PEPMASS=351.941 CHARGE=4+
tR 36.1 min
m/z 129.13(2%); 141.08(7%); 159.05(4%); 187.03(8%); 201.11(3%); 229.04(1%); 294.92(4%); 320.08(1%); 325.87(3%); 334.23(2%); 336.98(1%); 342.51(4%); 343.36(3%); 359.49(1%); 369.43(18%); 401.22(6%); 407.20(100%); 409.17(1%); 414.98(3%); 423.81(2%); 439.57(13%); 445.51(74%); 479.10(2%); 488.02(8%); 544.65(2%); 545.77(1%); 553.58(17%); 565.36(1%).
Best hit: ADIMKEEAEKLK - secure
Modified residues: none
Molecular formula: C60H105N15O21S
Monoisotopic mass: 1403.7330 Da
Measured neutral mass: 1403.735 Da
Order not fixed by the main ion series: K5-E7, A8-K12
Fragment assignments:
m/z 129.13(2%) n/a; 141.08(7%) n/a; 159.05(4%) a_2; 187.03(8%) b_2; 201.11(3%) n/a; 229.04(1%) n/a; 294.92(4%) y_5 2+; 320.08(1%) n/a; 325.87(3%) y_8 3+; 334.23(2%) n/a; 336.98(1%) n/a; 342.51(4%) n/a; 343.36(3%) n/a; 359.49(1%) n/a; 369.43(18%) y_9 3+; 401.22(6%) n/a; 407.20(100%) y_10 3+; 409.17(1%) n/a; 414.98(3%) n/a; 423.81(2%) n/a; 439.57(13%) y_11-H2O 3+ or y_11-NH3 3+; 445.51(74%) y_11 3+; 479.10(2%) n/a; 488.02(8%) y_8 2+; 544.65(2%) n/a; 545.77(1%) n/a; 553.58(17%) y_9 2+; 565.36(1%) n/a.

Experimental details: The sample was prepared from Magallana gigas. Recorded for this sample: material: gill mitochondria. Cleavage enzyme: trypsin. Fragmentation by CID. Fragment tolerance: 0.5 m/z.